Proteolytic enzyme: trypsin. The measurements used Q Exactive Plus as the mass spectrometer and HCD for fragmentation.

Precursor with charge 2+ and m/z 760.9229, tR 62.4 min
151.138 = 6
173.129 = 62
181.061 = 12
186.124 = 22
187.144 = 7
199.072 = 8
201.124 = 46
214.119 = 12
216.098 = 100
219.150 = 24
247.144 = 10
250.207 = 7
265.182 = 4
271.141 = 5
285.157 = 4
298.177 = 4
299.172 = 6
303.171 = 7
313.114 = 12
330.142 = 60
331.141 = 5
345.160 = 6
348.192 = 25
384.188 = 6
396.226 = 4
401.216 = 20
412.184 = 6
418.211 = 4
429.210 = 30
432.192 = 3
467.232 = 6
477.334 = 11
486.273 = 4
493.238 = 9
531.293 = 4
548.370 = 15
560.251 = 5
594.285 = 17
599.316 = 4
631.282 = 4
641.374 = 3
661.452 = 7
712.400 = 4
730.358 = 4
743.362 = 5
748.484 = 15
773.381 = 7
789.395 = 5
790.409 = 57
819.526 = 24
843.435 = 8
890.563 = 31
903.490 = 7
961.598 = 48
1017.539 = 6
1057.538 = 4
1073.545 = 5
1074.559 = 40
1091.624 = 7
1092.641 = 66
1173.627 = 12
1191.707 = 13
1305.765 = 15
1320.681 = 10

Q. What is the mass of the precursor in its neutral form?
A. 1519.831 Da [(m/z − 1.00728) × 2].

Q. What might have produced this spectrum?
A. SQNVMAAASIANIVK(+4.03)
Match confidence: secure

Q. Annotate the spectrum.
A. y1 = 151.138, internal SI-CO = 173.129, internal NV-CO = 186.124, b2-NH3 = 199.072, internal SI = 201.124, internal NV = 214.119, b2 = 216.098, y2 = 250.207, internal IAN = 299.172, b3-NH3 = 313.114, b3 = 330.142, internal NVM = 345.160, a4 = 401.216, b4-NH3 = 412.184, b4 = 429.210, y4 = 477.334, y5 = 548.370, b5 = 560.251, b6 = 631.282, y6 = 661.452, y7 = 748.484, y8 = 819.526, y9 = 890.563, y10 = 961.598, y11 = 1092.641, y12 = 1191.707